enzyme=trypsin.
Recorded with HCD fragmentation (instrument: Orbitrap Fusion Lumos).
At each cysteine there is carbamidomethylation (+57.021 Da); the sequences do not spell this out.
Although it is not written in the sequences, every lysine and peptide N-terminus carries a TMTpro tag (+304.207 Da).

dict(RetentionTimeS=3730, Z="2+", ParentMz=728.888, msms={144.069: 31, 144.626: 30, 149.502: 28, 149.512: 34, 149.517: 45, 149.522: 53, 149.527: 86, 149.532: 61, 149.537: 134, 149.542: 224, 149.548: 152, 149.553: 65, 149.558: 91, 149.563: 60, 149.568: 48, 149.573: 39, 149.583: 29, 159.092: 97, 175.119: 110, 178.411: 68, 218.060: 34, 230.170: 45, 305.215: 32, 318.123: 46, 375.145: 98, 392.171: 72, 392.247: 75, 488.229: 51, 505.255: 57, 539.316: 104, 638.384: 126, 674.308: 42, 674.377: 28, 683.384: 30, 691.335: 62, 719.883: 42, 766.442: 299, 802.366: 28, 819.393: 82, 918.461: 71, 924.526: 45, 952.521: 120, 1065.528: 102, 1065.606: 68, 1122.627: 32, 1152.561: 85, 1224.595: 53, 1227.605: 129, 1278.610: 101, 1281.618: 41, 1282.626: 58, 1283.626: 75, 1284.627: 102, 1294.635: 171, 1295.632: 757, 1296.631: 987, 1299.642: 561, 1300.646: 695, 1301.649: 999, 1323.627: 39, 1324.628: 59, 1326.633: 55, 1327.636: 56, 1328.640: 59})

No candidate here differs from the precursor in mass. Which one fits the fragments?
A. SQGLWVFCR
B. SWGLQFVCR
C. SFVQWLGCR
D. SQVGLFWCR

Candidate C.

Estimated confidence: 0.99
Peak assignments: 175.119 y1 | 392.171 y3 | 505.255 y4 | 691.335 y5 | 819.393 y6 | 918.461 y7 | 1065.528 y8 | 392.247 b1 | 539.316 b2 | 638.384 b3 | 766.442 b4 | 952.521 b5 | 1065.606 b6 | 1122.627 b7 | 318.123 y2-NH3 | 375.145 y3-NH3 | 488.229 y4-NH3 | 674.308 y5-NH3 | 802.366 y6-NH3 | 924.526 a5 | 719.883 precursor-H2O^2 | 159.092 imm. W | 305.215 intact tag